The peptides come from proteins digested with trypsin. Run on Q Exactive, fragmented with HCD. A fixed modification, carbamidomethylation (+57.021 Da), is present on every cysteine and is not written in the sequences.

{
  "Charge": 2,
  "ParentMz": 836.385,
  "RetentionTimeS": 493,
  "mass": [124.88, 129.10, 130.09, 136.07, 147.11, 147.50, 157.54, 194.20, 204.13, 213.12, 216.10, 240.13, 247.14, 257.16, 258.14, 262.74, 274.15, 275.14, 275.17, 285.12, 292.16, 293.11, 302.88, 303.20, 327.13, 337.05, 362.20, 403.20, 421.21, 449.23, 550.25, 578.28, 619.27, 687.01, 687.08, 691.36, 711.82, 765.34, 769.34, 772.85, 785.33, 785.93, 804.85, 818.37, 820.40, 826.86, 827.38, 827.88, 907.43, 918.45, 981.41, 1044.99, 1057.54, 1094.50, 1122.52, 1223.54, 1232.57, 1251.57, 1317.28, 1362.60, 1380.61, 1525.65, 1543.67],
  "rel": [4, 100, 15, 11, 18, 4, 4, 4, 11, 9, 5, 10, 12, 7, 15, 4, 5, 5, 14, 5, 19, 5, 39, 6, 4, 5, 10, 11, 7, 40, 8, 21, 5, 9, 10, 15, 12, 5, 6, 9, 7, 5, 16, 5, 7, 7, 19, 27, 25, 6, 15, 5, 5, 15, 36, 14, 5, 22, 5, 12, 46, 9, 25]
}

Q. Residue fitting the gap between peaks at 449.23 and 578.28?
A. Observed difference: 129.05. Matching residue: glutamate (E). Residue mass: 129.04.

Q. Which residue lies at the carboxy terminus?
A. Lysine (K)

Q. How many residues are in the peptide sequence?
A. 14 residues.

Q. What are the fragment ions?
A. 147.11 y1+ +K; 275.17 y2+ +Q; 362.20 y3+ +S; 449.23 y4+ +S; 578.28 y5+ +E; 691.36 y6+ +L; 820.40 y7+ +E; 907.43 y8+ +S; 1122.52 y10+ +SQ; 1251.57 y11+ +E; 1380.61 y12+ +E; 1543.67 y13+ +Y; 292.16 b2+ +KY; 421.21 b3+ +E; 550.25 b4+ +E; 765.34 b6+ +SQ; 981.41 b8+ +SE; 1094.50 b9+ +L; 1223.54 b10+ +E; 1525.65 b13+ +SSQ; 129.10 y1-H2O+; 130.09 y1-NH3+; 257.16 y2-H2O+; 258.14 y2-NH3+; 1362.60 y12-H2O+; 274.15 b2-H2O+; 275.14 b2-NH3+; 403.20 b3-H2O+; 619.27 b5-H2O+; 827.38 prec-H2O++; 827.88 prec-NH3++; 216.10 internal-SQ; 293.11 internal-YE; 136.07 imm. Y

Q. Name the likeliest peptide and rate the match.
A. KYEESQSELESSQK (near certain)

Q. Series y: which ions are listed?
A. y1, y2, y3, y4, y5, y6, y7, y8, y10, y11, y12 and y13.

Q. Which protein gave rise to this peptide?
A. Myosin-6 (Myh6, Q02566), residues 1461 to 1474; the same sequence is also encoded elsewhere (other genes: 1).

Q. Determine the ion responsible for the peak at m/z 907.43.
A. The annotation at m/z 907.43 is y8+, which stands for the last 8 residues (SELESSQK), charge 1+.